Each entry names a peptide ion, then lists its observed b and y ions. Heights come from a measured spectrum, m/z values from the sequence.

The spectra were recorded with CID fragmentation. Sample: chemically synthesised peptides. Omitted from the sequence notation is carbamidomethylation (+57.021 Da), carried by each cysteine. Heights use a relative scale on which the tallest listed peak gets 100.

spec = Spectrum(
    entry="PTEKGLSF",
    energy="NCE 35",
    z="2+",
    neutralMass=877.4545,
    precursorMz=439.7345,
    peak_list=[(166.086, 56, "y(1)"), (199.108, 28, "b(2)"), (228.626, 1, "b(4)²⁺"), (253.118, 57, "y(2)"), (313.679, 4, "b(6)²⁺"), (328.150, 8, "b(3)"), (357.195, 21, "b(7)²⁺"), (366.202, 20, "y(3)"), (391.208, 5, "y(7)²⁺"), (423.224, 5, "y(4)"), (456.245, 10, "b(4)"), (513.267, 3, "b(5)"), (551.319, 16, "y(5)"), (626.351, 62, "b(6)"), (680.361, 100, "y(6)"), (713.383, 60, "b(7)"), (781.409, 90, "y(7)")]
)

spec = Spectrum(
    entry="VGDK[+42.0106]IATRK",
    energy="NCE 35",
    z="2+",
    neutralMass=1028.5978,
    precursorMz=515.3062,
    peak_list=[(147.113, 1, "y(1)"), (157.097, 1, "b(2)"), (272.124, 6, "b(3)"), (278.160, 14, "b(5)²⁺"), (303.214, 10, "y(2)"), (364.203, 1, "b(7)²⁺"), (379.748, 78, "y(6)²⁺"), (404.262, 27, "y(3)"), (437.261, 53, "y(7)²⁺"), (442.230, 40, "b(4)"), (465.772, 96, "y(8)²⁺"), (475.299, 100, "y(4)"), (555.314, 16, "b(5)"), (588.383, 57, "y(5)"), (626.351, 5, "b(6)"), (727.398, 3, "b(7)"), (758.488, 13, "y(6)"), (873.515, 6, "y(7)"), (883.500, 17, "b(8)"), (930.537, 9, "y(8)")]
)

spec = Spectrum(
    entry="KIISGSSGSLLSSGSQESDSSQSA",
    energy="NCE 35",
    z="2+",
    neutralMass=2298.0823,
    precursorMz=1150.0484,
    peak_list=[(355.270, 4, "b(3)"), (442.302, 4, "b(4)"), (479.210, 2, "y(5)"), (499.324, 3, "b(5)"), (586.356, 5, "b(6)"), (594.237, 2, "y(6)"), (637.851, 2, "b(14)²⁺"), (673.388, 7, "b(7)"), (681.269, 7, "y(7)"), (730.409, 3, "b(8)"), (745.396, 2, "b(16)²⁺"), (810.311, 8, "y(8)"), (817.441, 9, "b(9)"), (853.434, 2, "b(18)²⁺"), (910.947, 3, "b(19)²⁺"), (930.525, 34, "b(10)"), (938.370, 7, "y(9)"), (954.463, 5, "b(20)²⁺"), (997.979, 5, "b(21)²⁺"), (1025.402, 18, "y(10)"), (1043.609, 100, "b(11)"), (1062.009, 7, "b(22)²⁺"), (1082.423, 22, "y(11)"), (1105.525, 38, "b(23)²⁺"), (1130.642, 37, "b(12)"), (1169.455, 12, "y(12)"), (1217.674, 26, "b(13)"), (1256.487, 55, "y(13)"), (1274.695, 9, "b(14)"), (1361.727, 8, "b(15)"), (1369.571, 26, "y(14)"), (1482.655, 7, "y(15)"), (1489.786, 15, "b(16)"), (1569.688, 3, "y(16)"), (1618.828, 24, "b(17)"), (1626.709, 7, "y(17)"), (1705.860, 8, "b(18)"), (1713.741, 6, "y(18)"), (1800.773, 2, "y(19)"), (1820.887, 12, "b(19)"), (1857.794, 4, "y(20)"), (1907.919, 6, "b(20)"), (1944.827, 11, "y(21)"), (1994.951, 5, "b(21)")]
)

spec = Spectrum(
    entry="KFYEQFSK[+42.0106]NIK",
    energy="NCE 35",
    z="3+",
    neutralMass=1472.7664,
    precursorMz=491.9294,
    peak_list=[(147.113, 3, "y(1)"), (260.197, 2, "y(2)"), (272.676, 1, "y(4)²⁺"), (276.171, 5, "b(2)"), (284.642, 2, "b(4)²⁺"), (316.192, 30, "y(5)²⁺"), (348.671, 47, "b(5)²⁺"), (374.240, 11, "y(3)"), (389.727, 49, "y(6)²⁺"), (422.205, 27, "b(6)²⁺"), (439.234, 8, "b(3)"), (453.756, 11, "y(7)²⁺"), (465.721, 31, "b(7)²⁺"), (518.277, 2, "y(8)²⁺"), (544.345, 38, "y(4)"), (550.774, 4, "b(8)²⁺"), (568.277, 24, "b(4)"), (599.809, 5, "y(9)²⁺"), (607.796, 6, "b(9)²⁺"), (631.377, 100, "y(5)"), (664.338, 35, "b(10)²⁺"), (673.343, 7, "y(10)²⁺"), (696.335, 62, "b(5)"), (778.446, 51, "y(6)"), (843.404, 13, "b(6)")]
)

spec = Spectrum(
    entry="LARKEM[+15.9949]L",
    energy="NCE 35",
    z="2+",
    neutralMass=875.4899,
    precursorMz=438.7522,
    peak_list=[(279.137, 2, "y(2)"), (341.230, 30, "b(3)"), (373.205, 14, "b(6)²⁺"), (382.210, 100, "y(6)²⁺"), (408.180, 4, "y(3)"), (469.325, 6, "b(4)"), (598.367, 8, "b(5)")]
)